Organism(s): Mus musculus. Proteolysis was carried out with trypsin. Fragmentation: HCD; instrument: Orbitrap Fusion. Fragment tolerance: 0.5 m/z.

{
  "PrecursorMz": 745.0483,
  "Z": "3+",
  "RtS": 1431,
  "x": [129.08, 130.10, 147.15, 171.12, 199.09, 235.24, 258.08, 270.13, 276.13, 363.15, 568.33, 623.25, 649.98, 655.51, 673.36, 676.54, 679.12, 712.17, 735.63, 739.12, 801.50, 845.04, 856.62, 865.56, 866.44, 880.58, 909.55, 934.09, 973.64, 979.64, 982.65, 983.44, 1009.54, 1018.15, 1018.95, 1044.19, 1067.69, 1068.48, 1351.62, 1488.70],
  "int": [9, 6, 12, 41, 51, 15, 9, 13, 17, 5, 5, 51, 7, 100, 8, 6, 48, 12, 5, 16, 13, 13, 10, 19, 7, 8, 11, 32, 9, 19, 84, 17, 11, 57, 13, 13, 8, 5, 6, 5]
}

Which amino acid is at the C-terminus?
K (lysine).

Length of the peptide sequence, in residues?
It has 19 residues.

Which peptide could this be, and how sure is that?
VVAPHQLHSEANERLFEEK (prob. 99%)

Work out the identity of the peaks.
129.08 is y1-H2O; 147.15 is y1; 171.12 is a2; 199.09 is b2; 258.08 is y2-H2O; 270.13 is b3; 276.13 is y2; 568.33 is y9++; 623.25 is y15+++; 655.51 is y16+++; 676.54 is y11++; 679.12 is y17+++; 712.17 is y18+++; 735.63 is y12-H2O++; 739.12 is precursor-H2O+++; 801.50 is y13++; 856.62 is y14-H2O++; 865.56 is y14++; 934.09 is y15++; 973.64 is y16-H2O++; 979.64 is b17++; 982.65 is y16++; 1018.15 is y17++; 1044.19 is b18++; 1067.69 is y18++; 1351.62 is y11; 1488.70 is y12

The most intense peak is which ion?
The m/z 655.51 peak is y16+++, meaning the last 16 residues (PHQLHSEANERLFEEK), charge 3+.

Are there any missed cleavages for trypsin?
1: after R14.

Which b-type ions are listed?
b2, b3, b17 and b18.

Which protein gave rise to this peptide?
Mitochondrial import inner membrane translocase subunit Tim29 (Timm29, Q8BGX2), residues 204 to 222.